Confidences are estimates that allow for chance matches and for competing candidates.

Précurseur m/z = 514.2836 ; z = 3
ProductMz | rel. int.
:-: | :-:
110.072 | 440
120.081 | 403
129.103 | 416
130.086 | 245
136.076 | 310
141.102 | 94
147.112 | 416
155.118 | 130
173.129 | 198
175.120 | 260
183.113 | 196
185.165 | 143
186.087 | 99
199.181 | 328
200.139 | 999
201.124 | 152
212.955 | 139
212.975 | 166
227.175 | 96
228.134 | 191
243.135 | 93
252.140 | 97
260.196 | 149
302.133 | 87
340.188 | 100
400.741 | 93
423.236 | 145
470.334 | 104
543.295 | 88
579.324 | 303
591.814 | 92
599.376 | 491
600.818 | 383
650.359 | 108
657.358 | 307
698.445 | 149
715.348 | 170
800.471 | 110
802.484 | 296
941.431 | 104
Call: NLLDSYHVPELIK
Match confidence: 0.99
Alternatives: none close
Formula: C71H113N17O21; Intensity explained: 59%; Bond coverage: 6 of 12; Protein's organism: Bos taurus; Measured neutral mass: 1539.829 Da; Residues the ladder does not order: N1-L2, D4-H7, P9-L11
Annotation: 147.112 (y(1)) | 260.196 (y(2)) | 599.376 (y(5)) | 698.445 (y(6)) | 600.818 (y(10)++) | 657.358 (y(11)++) | 228.134 (b(2)) | 129.103 (y(1)-H2O) | 130.086 (y(1)-NH3) | 591.814 (y(10)-H2O++) | 200.139 (a(2)) | 199.181 (LL-CO internal) | 227.175 (LL internal) | 243.135 (EL internal) | 340.188 (PEL internal) | 110.072 (imm(H)) | 136.076 (imm(Y))

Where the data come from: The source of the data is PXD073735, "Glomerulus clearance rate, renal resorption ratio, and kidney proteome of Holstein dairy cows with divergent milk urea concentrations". This sample is of Bos taurus origin. The sample: strain: German Holstein; material: kidney cortex and medulla; medium: total mixed ration, 15% crude protein. The protease here was trypsin. Spectra from Q Exactive HF.